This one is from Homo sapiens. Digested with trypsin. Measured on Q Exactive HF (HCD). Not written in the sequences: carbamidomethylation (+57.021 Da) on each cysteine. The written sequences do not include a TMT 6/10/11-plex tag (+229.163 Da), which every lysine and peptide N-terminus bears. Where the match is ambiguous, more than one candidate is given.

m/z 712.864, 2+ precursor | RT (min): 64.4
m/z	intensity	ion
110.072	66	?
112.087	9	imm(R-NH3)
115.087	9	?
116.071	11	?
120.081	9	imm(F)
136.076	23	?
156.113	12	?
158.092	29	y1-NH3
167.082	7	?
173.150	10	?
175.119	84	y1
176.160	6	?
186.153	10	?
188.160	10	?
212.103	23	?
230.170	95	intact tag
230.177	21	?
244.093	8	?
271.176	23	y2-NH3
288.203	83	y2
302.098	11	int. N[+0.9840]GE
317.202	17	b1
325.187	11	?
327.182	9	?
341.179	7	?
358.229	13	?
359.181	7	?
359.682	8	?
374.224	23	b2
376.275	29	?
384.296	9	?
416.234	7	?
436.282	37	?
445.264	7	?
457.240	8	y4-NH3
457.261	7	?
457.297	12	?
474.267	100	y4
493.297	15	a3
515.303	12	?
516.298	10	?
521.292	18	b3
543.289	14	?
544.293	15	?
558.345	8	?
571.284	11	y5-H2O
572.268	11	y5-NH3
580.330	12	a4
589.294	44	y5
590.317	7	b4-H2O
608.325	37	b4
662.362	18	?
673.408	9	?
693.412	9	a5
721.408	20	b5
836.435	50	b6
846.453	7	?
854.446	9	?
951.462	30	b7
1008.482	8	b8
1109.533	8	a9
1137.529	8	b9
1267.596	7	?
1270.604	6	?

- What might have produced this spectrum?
  SGFSLDN[+0.9840]GELR
Confidence in the match: high, 99%

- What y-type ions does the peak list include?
  y1, y2, y4 and y5.